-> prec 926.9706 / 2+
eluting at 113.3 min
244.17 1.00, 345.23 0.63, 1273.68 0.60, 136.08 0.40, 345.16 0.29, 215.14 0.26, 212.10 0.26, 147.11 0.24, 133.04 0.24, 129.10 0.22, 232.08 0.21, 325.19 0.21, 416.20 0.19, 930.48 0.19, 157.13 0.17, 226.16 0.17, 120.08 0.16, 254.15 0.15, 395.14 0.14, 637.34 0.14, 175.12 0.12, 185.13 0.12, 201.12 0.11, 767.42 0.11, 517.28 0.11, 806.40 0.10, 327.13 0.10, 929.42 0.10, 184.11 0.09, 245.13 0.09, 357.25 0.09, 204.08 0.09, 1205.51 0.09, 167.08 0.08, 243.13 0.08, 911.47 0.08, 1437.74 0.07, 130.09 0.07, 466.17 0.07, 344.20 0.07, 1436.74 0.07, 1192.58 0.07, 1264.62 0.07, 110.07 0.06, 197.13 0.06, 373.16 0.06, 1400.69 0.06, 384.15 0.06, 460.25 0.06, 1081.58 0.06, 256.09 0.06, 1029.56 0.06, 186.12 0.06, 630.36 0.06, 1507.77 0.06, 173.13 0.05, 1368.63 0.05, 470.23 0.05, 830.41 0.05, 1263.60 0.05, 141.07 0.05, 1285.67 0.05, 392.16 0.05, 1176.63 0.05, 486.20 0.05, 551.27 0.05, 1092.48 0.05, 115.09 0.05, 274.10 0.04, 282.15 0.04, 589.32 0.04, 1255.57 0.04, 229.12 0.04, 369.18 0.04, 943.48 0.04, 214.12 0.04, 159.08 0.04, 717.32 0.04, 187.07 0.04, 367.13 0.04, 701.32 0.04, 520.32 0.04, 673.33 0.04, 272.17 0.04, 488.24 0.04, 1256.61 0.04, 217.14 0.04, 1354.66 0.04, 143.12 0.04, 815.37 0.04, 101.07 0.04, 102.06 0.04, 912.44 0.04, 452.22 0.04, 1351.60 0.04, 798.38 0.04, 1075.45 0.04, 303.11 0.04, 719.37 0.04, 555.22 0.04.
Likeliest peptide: ELPNNGFGINNYYIPK
Certainty: 0.99
Calculated mass: 1851.9155 Da
Cleavages seen: 8 of 15
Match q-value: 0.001
Observed mass: 1851.927 Da
Peak assignments:
a1 102.06
imm(F) 120.08
y1-18 129.10
y1-17 130.09
imm(Y) 136.08
y1 147.11
a2 215.14
y2-18 226.16
b2 243.13
y2 244.17
int LPN 325.19
y3 357.25
int NNY 392.16
y4 520.32
int NNYY 555.22
y7 911.47
y9 1081.58
y11 1285.67

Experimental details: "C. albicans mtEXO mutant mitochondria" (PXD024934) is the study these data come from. Organism(s): Candida albicans. Conditions of this sample: material: isolated mitochondria; extract: FASP trypsin digest. Enzyme used for proteolysis: trypsin. Peptides were fragmented with HCD and the spectra were recorded on LTQ Orbitrap Elite.